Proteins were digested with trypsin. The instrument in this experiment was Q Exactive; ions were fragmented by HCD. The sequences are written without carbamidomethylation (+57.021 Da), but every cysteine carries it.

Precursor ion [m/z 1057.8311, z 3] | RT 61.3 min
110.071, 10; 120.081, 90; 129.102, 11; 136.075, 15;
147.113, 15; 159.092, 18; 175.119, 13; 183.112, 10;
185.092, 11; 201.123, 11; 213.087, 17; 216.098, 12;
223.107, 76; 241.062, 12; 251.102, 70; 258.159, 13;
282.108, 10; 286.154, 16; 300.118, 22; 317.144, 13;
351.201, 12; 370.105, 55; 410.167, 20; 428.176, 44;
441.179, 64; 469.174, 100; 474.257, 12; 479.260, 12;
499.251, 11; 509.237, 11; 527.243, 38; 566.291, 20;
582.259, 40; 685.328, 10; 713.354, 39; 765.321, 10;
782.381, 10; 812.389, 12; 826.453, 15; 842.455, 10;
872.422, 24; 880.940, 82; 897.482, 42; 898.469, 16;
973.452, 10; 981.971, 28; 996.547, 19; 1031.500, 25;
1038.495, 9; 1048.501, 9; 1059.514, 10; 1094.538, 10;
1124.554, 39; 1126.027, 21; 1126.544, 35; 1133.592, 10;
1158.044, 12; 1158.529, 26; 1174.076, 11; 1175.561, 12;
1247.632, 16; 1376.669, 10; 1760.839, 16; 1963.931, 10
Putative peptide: SYFPDSQVWVSDPTWENHVAIFSGAGFK, high
Modifications: none | Formula: C149H203N35O43 | Error: -1.9 ppm | Explained intensity: 60% | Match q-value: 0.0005 | Neutral mass: 3170.471 Da
Assignments:
110.071, 10 Imm-H; 120.081, 90 Imm-F; 129.102, 11 y1-H2O; 136.075, 15 Imm-Y;
147.113, 15 y1; 159.092, 18 Imm-W; 175.119, 13 n/a; 183.112, 10 n/a;
185.092, 11 internal PD-CO; 201.123, 11 n/a; 213.087, 17 internal PD; 216.098, 12 internal SQ;
223.107, 76 a2; 241.062, 12 n/a; 251.102, 70 b2; 258.159, 13 internal VW-CO;
282.108, 10 internal PDS-H2O; 286.154, 16 internal VW; 300.118, 22 internal PDS; 317.144, 13 n/a;
351.201, 12 y3; 370.105, 55 n/a; 410.167, 20 n/a; 428.176, 44 internal PDSQ;
441.179, 64 n/a; 469.174, 100 n/a; 474.257, 12 n/a; 479.260, 12 y5;
499.251, 11 n/a; 509.237, 11 n/a; 527.243, 38 internal PDSQV; 566.291, 20 y6;
582.259, 40 n/a; 685.328, 10 n/a; 713.354, 39 y7; 765.321, 10 n/a;
782.381, 10 n/a; 812.389, 12 n/a; 826.453, 15 y8; 842.455, 10 n/a;
872.422, 24 y16-NH3++; 880.940, 82 y16++; 897.482, 42 y9; 898.469, 16 n/a;
973.452, 10 y18-NH3++; 981.971, 28 y18++; 996.547, 19 y10; 1031.500, 25 y19++;
1038.495, 9 n/a; 1048.501, 9 n/a; 1059.514, 10 n/a; 1094.538, 10 n/a;
1124.554, 39 y20++; 1126.027, 21 n/a; 1126.544, 35 n/a; 1133.592, 10 y11;
1158.044, 12 n/a; 1158.529, 26 n/a; 1174.076, 11 y21++; 1175.561, 12 n/a;
1247.632, 16 y12; 1376.669, 10 y13; 1760.839, 16 n/a; 1963.931, 10 n/a